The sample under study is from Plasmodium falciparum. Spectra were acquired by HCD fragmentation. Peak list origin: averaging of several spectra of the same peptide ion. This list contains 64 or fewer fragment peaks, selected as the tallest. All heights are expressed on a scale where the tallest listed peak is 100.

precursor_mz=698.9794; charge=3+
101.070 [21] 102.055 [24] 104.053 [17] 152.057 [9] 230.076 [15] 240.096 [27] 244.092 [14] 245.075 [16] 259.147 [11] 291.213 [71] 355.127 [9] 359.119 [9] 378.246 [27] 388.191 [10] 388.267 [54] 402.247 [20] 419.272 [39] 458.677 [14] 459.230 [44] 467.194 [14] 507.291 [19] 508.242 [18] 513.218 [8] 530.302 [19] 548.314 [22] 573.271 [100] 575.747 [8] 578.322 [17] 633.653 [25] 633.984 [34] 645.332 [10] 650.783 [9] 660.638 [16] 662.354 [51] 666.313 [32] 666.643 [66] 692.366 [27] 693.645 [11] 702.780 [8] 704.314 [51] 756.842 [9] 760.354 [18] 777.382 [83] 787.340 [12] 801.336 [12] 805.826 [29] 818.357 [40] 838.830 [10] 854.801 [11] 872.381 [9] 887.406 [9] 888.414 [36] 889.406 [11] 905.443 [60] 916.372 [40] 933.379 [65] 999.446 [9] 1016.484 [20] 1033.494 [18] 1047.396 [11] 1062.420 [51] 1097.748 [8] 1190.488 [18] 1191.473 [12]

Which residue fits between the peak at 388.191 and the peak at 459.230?
The step is 71.039; alanine (A) has residue mass 71.037 and matches it.

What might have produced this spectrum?
(itraq4)-NEANMNDEQQDNEQK(itraq4), 99%

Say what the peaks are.
b4	573.271
y5	777.382
y1	291.213
b7	933.379
y6	905.443
b8	1062.420
y4	662.354
b5	704.314
b3	459.230
b6	818.357
y2	419.272
y6-NH3	888.414
E immonium	102.055
y3	548.314
Q immonium	101.070
y7-NH3	1016.484
y2-NH3	402.247
y3-H2O	530.302
y7-H2O²⁺	508.242
y7	1033.494
y5-NH3	760.354
b9	1190.488
M immonium	104.053
int(DE)	245.075
int(ND)	230.076
int(QD)	244.092
b9 M+1	1191.473
b6-NH3	801.336
y6-NH3 M+1	889.406
b1	259.147
b2	388.191
y4-NH3	645.332
int(NDE)	359.119

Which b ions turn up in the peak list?
b1, b2, b3, b4, b5, b6, b7, b8 and b9.